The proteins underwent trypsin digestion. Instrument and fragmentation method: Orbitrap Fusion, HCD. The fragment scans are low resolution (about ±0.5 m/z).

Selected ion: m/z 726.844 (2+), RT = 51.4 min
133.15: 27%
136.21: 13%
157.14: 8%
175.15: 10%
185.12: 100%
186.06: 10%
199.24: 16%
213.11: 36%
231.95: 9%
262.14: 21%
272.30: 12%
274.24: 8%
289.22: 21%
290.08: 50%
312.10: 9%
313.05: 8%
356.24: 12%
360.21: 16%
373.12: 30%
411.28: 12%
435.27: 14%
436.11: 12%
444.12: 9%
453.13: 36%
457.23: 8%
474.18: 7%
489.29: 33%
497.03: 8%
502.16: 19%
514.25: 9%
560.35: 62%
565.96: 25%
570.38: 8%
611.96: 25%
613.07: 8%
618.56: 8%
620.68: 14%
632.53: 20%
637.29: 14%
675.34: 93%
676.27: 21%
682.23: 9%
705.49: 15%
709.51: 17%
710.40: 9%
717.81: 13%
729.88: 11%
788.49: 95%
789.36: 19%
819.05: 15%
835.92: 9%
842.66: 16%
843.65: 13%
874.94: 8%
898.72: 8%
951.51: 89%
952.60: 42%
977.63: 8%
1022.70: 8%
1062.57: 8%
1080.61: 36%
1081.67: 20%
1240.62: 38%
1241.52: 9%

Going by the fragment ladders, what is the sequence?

For the precursor at m/z 726.844 in charge state 2+, the neutral mass is 1451.673 Da.

y-ion series, C-terminus onward, starting at 19.018 (water plus a proton):
y1 175.15: +156.13 = R
y? 289.22: +114.07 = maybe N, or G + G
y? 360.21: +70.99 = A
y? 489.29: +129.08 = E
y? 560.35: +71.06 = A
y? 675.34: +114.99 = D
y? 788.49: +113.15 = L/I
y? 951.51: +163.02 = Y
y? 1080.61: +129.10 = E
y? 1240.62: +160.01 = C(+57.02)
Last y ion to MH+: 212.06 = a mass that would fit D + P, or L/I + V

b-ion ladder, read starting at the N-terminus, from a single proton (1.007):
b2 213.11: +212.10 = a mass that would fit D + P, or L/I + V
b3 373.12: +160.01 = C(+57.02)
b4 502.16: +129.04 = E

So far the sequence reads {212.10}C(+57.02)EYLDAEA{114.07}R, with masses in place of the unread parts. L is written for L/I.

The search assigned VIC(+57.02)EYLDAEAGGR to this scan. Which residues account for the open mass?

VI weighs 212.152, for the gap of 212.10.
GG weighs 114.043, for the gap of 114.07.
The peptide's calculated mass is 1451.671 Da.

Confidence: 99%
Annotated peaks: immonium Y (136.21), y1-H2O (157.14), y1 (175.15), a2 (185.12), b2 (213.11), y3 (289.22), y4 (360.21), b3 (373.12), a4 (474.18), y5 (489.29), b4 (502.16), y6 (560.35), a5 (637.29), y7 (675.34), y7 iso1 (676.27), precursor-H2O^2+ (717.81), y8 (788.49), y8 iso1 (789.36), y9 (951.51), y9 iso1 (952.60), y10-H2O (1062.57), y10 (1080.61), y10 iso1 (1081.67), y11 (1240.62), y11 iso1 (1241.52)